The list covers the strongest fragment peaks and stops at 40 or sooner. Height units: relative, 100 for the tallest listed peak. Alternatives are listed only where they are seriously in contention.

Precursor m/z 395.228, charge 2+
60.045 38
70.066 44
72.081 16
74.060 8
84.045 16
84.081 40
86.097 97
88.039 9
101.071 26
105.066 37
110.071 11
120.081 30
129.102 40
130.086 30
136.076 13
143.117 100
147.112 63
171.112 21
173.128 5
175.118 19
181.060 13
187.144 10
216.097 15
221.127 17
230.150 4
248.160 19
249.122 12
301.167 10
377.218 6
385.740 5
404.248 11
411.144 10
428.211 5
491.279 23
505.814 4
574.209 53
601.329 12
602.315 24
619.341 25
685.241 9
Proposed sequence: GLQSSGIK
Posterior probability: 98%
Intensity explained: 62%
Bond coverage: 4 of 7
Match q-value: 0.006
Neutral mass: 788.441 Da
Marked peaks:
  60.045 Imm-S
  84.045 Imm-Q-NH3
  84.081 Imm-K-NH3
  86.097 Imm-L/I
  101.071 Imm-Q
  129.102 y1-H2O
  130.086 y1-NH3
  143.117 a2
  147.112 y1
  171.112 b2
  216.097 int. QS
  301.167 y6-H2O++
  404.248 y4
  491.279 y5
  601.329 y6-H2O
  602.315 y6-NH3
  619.341 y6

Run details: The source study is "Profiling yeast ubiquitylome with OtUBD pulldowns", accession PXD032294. The sample is from Saccharomyces cerevisiae. The study tests an affinity resin built from a high-affinity ubiquitin-binding domain (OtUBD) for enriching ubiquitylated proteins from budding yeast lysates. One experiment compares OtUBD resin with a control resin under native and denaturing lysis. A second compares OtUBD-enriched ubiquitylomes of wild-type yeast with E3 ligase deletion strains (bre1Δ, pib1Δ) by label-free quantitation. The sample: material: whole cell lysate, affinity pulldown eluate; medium: YPD; time: mid-exponential phase. Proteins were cut into peptides with trypsin. For these measurements the instrument was Q Exactive.